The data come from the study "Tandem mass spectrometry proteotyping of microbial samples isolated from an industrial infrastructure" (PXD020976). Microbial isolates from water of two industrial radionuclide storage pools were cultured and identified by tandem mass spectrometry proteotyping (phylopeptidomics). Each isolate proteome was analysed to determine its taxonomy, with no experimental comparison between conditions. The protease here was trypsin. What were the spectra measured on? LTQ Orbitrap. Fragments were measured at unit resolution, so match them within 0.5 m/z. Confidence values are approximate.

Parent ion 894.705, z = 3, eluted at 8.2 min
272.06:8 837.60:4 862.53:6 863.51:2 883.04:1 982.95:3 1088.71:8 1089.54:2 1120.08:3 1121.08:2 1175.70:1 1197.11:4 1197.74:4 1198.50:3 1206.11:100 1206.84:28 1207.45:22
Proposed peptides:
1. GDC[+57.0215]SSPDGNSAGGHFNPTSQQHGDPR (prob. 0.60)
2. none of these (prob. 0.40)
Precursor neutral mass: 2681.093 Da
Fragment annotation:
272.06,y2
1088.71,y21++
1120.08,b22++
1197.11,b24-H2O++
1206.11,b24++